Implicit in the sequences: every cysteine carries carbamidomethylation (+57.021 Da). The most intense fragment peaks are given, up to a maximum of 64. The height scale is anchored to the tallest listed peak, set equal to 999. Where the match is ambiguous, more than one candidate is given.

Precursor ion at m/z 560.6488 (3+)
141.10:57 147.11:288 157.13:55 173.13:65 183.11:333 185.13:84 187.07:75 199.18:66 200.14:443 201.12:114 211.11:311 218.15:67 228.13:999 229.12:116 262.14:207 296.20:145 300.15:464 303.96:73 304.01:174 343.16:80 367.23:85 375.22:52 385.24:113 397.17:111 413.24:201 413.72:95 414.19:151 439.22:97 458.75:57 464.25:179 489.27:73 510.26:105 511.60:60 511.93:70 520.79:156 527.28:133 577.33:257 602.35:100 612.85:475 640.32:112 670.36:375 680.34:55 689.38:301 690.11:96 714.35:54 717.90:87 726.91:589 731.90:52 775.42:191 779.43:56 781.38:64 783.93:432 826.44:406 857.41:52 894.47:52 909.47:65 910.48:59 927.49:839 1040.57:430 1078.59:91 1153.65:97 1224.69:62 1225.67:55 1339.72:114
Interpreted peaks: 228.13 -> b(2); 927.49 -> y(8); 726.91 -> y(13)^2; 612.85 -> y(11)^2; 300.15 -> int(LDA); 200.14 -> a(2); 783.93 -> y(14)^2; 1040.57 -> y(9); 826.44 -> y(7); 670.36 -> y(12)^2; 183.11 -> int(SL-H2O); 211.11 -> b(2)-NH3; 689.38 -> y(6); 147.11 -> y(1); 577.33 -> y(10)^2; 262.14 -> y(2); 413.24 -> int(LDAL); 775.42 -> y(14)-NH3^2; 464.25 -> y(8)^2; 520.79 -> y(9)^2; 527.28 -> b(5); 229.12 -> int(LD); 1339.72 -> y(12); 201.12 -> int(SL); 510.26 -> b(5)-NH3; 602.35 -> y(5); 1153.65 -> y(10); 439.22 -> b(4)-NH3; 413.72 -> y(7)^2; 1078.59 -> b(10); 717.90 -> y(13)-H2O^2; 185.13 -> int(AL); 343.16 -> int(NLD); 187.07 -> int(DA); 489.27 -> y(4); 173.13 -> int(SL-CO); 1224.69 -> y(11); 157.13 -> int(AL-CO); 375.22 -> y(3)
Peptide call: INLDALITHSLNLDK
How sure: near certain
Mods: none
Calculated monoisotopic mass: 1678.9254 Da
Matched intensity: 83%
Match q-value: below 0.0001
Protein's organism: Bos taurus
Neutral mass: 1678.925 Da

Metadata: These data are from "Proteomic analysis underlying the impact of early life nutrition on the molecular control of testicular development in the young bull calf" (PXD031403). The sample is from Bos taurus. Recorded for this sample: material: testes parenchyma. Digest: trypsin. Instrument used: Q Exactive. Fragmentation used: HCD.